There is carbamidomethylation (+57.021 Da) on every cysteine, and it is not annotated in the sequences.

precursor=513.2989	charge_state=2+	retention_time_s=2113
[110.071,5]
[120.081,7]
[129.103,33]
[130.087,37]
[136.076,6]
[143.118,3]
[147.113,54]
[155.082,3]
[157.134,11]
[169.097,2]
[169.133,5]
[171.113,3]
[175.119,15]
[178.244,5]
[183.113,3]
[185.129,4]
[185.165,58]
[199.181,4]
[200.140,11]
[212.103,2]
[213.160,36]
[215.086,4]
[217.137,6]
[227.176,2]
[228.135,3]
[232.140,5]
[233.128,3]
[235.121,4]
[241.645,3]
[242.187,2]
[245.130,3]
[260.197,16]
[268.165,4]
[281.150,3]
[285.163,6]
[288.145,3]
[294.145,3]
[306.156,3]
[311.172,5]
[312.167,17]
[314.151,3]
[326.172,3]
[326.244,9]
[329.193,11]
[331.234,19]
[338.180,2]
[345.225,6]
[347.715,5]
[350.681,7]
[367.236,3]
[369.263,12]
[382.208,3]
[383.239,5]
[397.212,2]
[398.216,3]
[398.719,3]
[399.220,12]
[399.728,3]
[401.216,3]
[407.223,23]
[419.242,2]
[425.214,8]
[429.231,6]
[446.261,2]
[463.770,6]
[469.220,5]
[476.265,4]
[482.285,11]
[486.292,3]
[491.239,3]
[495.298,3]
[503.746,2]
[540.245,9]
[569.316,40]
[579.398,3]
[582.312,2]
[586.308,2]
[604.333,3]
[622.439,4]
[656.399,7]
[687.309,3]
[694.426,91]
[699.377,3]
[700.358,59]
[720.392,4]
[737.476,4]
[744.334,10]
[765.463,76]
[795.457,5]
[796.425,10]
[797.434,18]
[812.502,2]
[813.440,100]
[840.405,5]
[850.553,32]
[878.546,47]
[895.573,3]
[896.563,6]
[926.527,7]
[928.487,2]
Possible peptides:
1) VILMSHLGR 0.99
PTMs: none | Molecular formula: C45H80N14O11S | Matched intensity: 35% | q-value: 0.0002 | Residues the ladder does not order: none
What each peak is: 110.071 is imm. H | 175.119 is y1 | 185.165 is a2 | 213.160 is b2 | 232.140 is y2 | 241.645 is y4++ | 285.163 is y5++ | 326.244 is b3 | 338.180 is internal SHL | 345.225 is y3 | 350.681 is y6++ | 398.216 is y7-H2O++ | 407.223 is y7++ | 463.770 is y8++ | 469.220 is internal LMSH | 482.285 is y4 | 569.316 is y5 | 700.358 is y6 | 813.440 is y7 | 926.527 is y8

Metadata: This one is from Moorella thermoacetica ATCC 39073. Sample conditions: strain: ATCC 39073. Enzyme: trypsin. Spectra were recorded on Orbitrap Fusion Lumos using HCD fragmentation.